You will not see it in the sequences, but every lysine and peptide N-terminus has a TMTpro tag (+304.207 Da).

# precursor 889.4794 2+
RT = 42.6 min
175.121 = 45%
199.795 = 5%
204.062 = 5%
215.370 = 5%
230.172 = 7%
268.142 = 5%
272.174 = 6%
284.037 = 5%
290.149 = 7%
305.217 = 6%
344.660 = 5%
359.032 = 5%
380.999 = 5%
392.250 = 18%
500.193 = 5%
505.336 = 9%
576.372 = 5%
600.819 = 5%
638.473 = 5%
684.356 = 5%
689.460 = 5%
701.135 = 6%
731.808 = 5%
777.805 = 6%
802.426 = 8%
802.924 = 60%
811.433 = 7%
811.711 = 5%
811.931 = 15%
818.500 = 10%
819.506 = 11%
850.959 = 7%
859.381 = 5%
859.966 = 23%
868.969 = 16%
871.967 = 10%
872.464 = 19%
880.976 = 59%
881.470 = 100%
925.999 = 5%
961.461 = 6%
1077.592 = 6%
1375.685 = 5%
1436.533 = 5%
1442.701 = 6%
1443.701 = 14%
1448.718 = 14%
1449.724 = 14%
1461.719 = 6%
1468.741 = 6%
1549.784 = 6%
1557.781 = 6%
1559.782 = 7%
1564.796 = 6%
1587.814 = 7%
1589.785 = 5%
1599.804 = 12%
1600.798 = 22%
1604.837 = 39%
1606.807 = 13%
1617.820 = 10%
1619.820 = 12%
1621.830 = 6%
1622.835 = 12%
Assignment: SLALEEEQRQDR [very high, 99%]
Chemical formula: C67[13C]7H125N21[15N]2O27
Error: +8.5 ppm
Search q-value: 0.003
Protein: Protein-cysteine N-palmitoyltransferase HHAT-like protein (Hhatl, Q9D1G3)
Residues: 488-499
Species: Mus musculus
Measured neutral mass: 1776.944 Da
Labelled peaks: 175.121 (y(1)) | 290.149 (y(2)) | 305.217 (cleaved tag) | 392.250 (b(1)) | 505.336 (b(2)) | 576.372 (b(3)) | 684.356 (y(5)-H2O) | 689.460 (b(4)) | 802.426 (b(11)++) | 818.500 (b(5)) | 880.976 (precursor-NH3++) | 881.470 (precursor-NH3++ iso1)

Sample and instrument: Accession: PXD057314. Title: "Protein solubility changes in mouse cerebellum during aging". Sample origin: Mus musculus. Recorded for this sample: run type: fraction series; material: cerebellum; fraction: 42. Cleavage enzyme: trypsin. MS instrument: Orbitrap Exploris 480 | fragmentation: HCD.